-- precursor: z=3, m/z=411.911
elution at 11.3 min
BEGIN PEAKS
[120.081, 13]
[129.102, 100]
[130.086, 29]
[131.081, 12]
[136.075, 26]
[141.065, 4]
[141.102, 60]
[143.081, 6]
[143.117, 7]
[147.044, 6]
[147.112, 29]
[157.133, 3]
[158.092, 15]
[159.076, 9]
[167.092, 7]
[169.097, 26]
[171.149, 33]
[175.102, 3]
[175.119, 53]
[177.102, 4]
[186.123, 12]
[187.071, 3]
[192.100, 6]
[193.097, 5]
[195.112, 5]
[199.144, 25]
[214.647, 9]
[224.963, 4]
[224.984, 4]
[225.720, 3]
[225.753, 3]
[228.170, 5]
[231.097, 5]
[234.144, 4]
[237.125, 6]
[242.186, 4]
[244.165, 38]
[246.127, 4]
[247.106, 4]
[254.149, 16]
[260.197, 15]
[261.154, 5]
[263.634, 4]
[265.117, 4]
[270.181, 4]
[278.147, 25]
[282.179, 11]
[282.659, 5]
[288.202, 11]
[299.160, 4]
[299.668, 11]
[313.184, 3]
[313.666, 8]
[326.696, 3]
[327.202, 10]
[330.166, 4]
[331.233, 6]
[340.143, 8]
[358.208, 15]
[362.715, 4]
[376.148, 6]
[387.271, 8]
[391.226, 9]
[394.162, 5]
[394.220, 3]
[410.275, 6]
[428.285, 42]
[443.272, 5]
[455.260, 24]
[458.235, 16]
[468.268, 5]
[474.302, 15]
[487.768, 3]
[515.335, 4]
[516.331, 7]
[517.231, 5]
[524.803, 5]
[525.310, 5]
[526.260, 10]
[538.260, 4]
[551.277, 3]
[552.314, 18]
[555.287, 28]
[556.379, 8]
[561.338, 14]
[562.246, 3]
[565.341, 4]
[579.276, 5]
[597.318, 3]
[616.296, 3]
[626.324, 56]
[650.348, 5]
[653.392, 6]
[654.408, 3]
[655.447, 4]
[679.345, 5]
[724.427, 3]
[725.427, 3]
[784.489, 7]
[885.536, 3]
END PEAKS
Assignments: y1-H2O = 129.10, y1-NH3 = 130.09, imm(Y) = 136.08, y1 = 147.11, b1 = 186.12, y4²⁺ = 214.65, y2-H2O = 242.19, y2 = 260.20, y5-NH3²⁺ = 270.18, y3 = 331.23, y4-H2O = 410.28, y4 = 428.29, y8²⁺ = 443.27, b8²⁺ = 487.77, y9²⁺ = 524.80, a4 = 551.28, y5 = 556.38, b4-NH3 = 562.25, b4 = 579.28, y6 = 655.45, y7 = 784.49, y8 = 885.54
Top hit: [+57.0215]-KYTEVKPALK, probability 0.70; alternatively K[+57.0215]YTEVKPALK, probability 0.20
The site of the modification is ambiguous.
Observed mass: 1232.711 Da

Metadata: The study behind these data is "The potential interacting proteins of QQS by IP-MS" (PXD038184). The sample comes from Arabidopsis thaliana. The study looks for proteins that interact with QQS during Arabidopsis pollen development. Anther proteins from wild type and from plants overexpressing tagged QQS (35S:QQS-Flag or 35S:QQS-GFP) at flower stages 12-15 were immunoprecipitated with anti-Flag or GFP-Trap beads and analysed by mass spectrometry. Recorded for this sample: material: anthers; time: flower stage 12-15; extract: immunoprecipitate. The protease here was trypsin. Peptides were fragmented with HCD and the spectra were recorded on LTQ.